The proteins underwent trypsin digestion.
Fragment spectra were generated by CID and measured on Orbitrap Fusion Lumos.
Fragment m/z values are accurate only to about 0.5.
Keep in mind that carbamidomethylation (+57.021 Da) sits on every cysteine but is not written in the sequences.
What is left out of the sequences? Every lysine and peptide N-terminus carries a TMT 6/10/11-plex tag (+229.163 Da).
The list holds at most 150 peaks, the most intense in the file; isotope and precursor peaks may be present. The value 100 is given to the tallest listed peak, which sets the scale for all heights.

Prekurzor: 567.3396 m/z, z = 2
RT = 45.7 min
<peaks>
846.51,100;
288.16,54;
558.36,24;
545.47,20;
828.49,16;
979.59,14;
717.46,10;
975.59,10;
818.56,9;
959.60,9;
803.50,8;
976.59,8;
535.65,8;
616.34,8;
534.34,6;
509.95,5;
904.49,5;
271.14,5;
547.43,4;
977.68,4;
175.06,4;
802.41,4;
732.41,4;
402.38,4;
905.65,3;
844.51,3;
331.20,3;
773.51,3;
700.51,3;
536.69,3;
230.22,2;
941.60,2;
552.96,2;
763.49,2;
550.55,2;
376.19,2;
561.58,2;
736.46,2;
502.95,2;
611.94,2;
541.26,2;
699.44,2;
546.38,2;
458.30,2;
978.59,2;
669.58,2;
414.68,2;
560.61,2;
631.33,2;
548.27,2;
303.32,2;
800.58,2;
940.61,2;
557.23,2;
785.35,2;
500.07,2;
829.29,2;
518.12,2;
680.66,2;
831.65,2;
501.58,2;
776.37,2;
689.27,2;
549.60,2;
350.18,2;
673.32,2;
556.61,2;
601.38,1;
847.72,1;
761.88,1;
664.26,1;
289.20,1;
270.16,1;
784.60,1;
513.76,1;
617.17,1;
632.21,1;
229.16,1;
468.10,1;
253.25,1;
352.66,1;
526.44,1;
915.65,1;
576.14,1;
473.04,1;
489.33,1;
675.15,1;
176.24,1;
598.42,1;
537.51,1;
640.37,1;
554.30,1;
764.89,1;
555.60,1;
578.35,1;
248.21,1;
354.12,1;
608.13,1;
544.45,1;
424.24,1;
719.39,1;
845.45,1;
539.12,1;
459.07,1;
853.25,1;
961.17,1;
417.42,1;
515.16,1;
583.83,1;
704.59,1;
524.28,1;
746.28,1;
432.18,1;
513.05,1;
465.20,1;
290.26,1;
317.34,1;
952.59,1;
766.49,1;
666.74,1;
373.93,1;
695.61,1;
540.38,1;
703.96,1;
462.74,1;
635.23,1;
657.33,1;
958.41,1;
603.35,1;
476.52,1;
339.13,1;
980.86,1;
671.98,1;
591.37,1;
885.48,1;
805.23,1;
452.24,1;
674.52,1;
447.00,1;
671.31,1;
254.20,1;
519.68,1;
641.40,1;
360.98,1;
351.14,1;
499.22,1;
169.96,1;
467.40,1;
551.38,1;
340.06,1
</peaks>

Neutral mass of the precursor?
1132.665 Da, found by subtracting 1.00728 from the m/z and multiplying the difference by 2.

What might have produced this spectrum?
  TATITEIR [confident, 99%]

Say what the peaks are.
175.06 = y1 | 271.14 = y2-NH3 | 288.16 = y2 | 303.32 = a1 | 331.20 = b1 | 558.36 = parent-H2O++ | 616.34 = b4 | 617.17 = b4 M+1 | 631.33 = y5 | 699.44 = b5-H2O | 717.46 = b5 | 732.41 = y6 | 803.50 = y7 | 818.56 = a6 | 828.49 = b6-H2O | 829.29 = b6-H2O M+1 | 846.51 = b6 | 941.60 = b7-H2O | 959.60 = b7

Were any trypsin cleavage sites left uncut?
None present.

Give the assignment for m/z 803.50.
What appears at m/z 803.50 is y7, namely the last 7 residues (ATITEIR), charge 1+.

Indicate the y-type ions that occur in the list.
y1, y2, y5, y6 and y7.